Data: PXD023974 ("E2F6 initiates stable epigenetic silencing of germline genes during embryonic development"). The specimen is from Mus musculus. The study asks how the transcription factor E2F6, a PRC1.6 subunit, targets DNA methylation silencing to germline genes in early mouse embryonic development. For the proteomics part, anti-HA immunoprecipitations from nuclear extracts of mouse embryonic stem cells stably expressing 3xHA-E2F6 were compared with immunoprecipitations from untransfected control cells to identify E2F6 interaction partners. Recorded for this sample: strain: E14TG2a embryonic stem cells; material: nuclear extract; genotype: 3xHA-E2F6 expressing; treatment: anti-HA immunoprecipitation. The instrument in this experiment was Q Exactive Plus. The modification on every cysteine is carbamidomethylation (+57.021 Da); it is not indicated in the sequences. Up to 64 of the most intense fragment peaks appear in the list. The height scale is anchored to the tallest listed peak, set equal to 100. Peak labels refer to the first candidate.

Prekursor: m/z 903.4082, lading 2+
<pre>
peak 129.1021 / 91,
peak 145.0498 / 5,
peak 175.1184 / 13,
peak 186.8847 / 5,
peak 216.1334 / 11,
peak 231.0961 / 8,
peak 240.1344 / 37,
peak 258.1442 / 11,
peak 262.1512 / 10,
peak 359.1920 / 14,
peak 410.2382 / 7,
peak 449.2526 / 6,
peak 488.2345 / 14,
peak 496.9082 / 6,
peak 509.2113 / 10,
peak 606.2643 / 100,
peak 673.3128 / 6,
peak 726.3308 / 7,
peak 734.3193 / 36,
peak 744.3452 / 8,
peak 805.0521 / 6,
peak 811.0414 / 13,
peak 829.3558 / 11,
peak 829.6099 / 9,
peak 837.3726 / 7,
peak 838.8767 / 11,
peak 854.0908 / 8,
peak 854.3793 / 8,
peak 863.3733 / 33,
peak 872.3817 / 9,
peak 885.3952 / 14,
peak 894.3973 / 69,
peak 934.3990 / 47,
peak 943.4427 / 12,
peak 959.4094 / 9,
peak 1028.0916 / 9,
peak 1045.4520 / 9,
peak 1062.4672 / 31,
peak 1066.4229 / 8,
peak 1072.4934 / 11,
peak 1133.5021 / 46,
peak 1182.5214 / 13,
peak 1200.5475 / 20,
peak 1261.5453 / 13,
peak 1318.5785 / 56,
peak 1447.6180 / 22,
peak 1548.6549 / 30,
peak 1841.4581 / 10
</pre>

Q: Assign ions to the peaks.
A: 175.12 -> y1 +R | 262.15 -> y2 +S | 509.21 -> y4 +SC | 606.26 -> y5 +P | 734.32 -> y6 +Q | 863.37 -> y7 +E | 934.40 -> y8 +A | 1062.47 -> y9 +Q | 1133.50 -> y10 +A | 1261.55 -> y11 +Q | 1318.58 -> y12 +G | 1447.62 -> y13 +E | 1548.65 -> y14 +T | 838.88 -> y15 2+ +K | 258.14 -> b2 +EK | 359.19 -> b3 +T | 488.23 -> b4 +E | 673.31 -> b6 +GQ | 744.35 -> b7 +A | 943.44 -> b9 +QA | 1072.49 -> b10 +E | 1200.55 -> b11 +Q | 240.13 -> b2-H2O | 726.33 -> b7-H2O | 1182.52 -> b11-H2O | 894.40 -> precursor-H2O 2+ | 231.10 -> internal TE

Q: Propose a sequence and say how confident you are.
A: EKTEGQAQAEQPSCSR
How sure: very strong, 99%
Other candidates: none in contention

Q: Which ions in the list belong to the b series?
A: b2, b3, b4, b6, b7, b9, b10 and b11.

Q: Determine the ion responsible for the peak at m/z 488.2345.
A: The peak at m/z 488.2345 is assigned to b4, which represents the first 4 residues (EKTE), charge 1+.